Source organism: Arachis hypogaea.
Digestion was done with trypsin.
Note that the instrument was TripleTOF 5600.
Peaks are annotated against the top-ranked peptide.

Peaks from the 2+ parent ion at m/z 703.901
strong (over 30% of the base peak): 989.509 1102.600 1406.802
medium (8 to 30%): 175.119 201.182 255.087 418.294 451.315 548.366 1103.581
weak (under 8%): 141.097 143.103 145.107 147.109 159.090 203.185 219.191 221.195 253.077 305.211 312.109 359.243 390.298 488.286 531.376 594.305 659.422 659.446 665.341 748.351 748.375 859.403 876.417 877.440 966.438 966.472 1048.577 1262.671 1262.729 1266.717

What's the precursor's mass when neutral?
In daltons, 1405.787, from (m/z − 1.00728) × 2.

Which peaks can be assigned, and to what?
175.12 is y1, 359.24 is y3, 488.29 is y4, 748.38 is y6, 876.42 is y7, 989.51 is y8, 418.29 is b1, 531.38 is b2, 659.45 is b3, 1048.58 is b6, 859.40 is y7-17, 390.30 is a1, 1406.80 is precursor

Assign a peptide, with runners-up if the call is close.
[iTRAQ8plex]-ILQMEEAIR [firm, 99%]